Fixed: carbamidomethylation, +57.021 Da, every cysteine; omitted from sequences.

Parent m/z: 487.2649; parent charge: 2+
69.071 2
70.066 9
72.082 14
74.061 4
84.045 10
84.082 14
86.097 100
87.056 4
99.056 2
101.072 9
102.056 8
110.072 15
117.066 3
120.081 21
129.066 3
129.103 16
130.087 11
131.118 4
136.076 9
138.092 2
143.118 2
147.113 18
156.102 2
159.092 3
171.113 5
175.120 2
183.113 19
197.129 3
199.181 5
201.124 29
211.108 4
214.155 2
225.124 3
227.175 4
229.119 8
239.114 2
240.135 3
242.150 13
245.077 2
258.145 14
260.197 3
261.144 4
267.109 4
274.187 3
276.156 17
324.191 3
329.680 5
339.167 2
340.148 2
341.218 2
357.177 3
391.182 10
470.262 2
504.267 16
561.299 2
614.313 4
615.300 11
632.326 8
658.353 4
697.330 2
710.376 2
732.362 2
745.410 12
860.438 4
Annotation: 147.113 = y(1), 276.156 = y(2), 391.182 = y(3), 504.267 = y(4), 632.326 = y(5), 745.410 = y(6), 229.119 = b(2), 470.262 = b(4), 129.103 = y(1)-H2O, 130.087 = y(1)-NH3, 258.145 = y(2)-H2O, 614.313 = y(5)-H2O, 615.300 = y(5)-NH3, 211.108 = b(2)-H2O, 324.191 = b(3)-H2O, 102.056 = a(1), 201.124 = a(2), 214.155 = internal LQ-CO, 242.150 = internal LQ, 245.077 = internal DE, 341.218 = internal VLQ, 357.177 = internal QLD, 72.082 = immonium V, 84.045 = immonium E-H2O, 84.082 = immonium K-NH3, 86.097 = immonium L/I, 101.072 = immonium Q
Likeliest peptide: EVLQLDEK
Certainty: 90%
Close rivals: none found
Molecular formula: C42H72N10O16
Calculated monoisotopic mass: 972.5128 Da

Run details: Proteins were cut into peptides with trypsin. The spectra were recorded with HCD fragmentation.